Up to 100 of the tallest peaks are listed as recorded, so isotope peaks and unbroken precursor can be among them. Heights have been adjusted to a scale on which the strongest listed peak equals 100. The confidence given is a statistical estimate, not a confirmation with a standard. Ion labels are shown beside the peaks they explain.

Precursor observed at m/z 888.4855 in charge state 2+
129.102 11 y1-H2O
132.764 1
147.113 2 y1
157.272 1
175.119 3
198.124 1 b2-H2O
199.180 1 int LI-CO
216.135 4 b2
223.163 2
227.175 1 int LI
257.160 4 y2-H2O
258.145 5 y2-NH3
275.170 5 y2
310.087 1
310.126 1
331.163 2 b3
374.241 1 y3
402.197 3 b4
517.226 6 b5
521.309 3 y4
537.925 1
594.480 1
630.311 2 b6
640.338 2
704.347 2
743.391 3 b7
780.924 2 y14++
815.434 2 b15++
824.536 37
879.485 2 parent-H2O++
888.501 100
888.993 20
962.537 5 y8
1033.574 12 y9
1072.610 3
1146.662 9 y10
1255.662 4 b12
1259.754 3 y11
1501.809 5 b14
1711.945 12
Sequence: SKDADLIAGRLDFVQK
Probability: 99%
Mods: none | Chemical formula: C78H130N22O25 | Theoretical neutral mass: 1774.9577 Da | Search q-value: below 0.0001 | From protein: ABC efflux transporter, ATP-binding protein, Drug Exporter-1 (DrugE1) Family (NVIE_025090, A0A060HMQ6) | Location: 236-251 | Organism: Nitrososphaera viennensis | Measured neutral mass: 1774.956 Da

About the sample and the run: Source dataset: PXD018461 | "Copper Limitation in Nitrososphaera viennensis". The sample was prepared from Nitrososphaera viennensis EN76. Sample conditions: strain: EN76; material: cells; treatment: copper limitation (TETA chelator); time: 13 days; extract: TRIzol protein extract. The sample was digested using trypsin. MS instrument: Q Exactive Plus. The software merged each recognised isotope cluster into one peak at charge 1.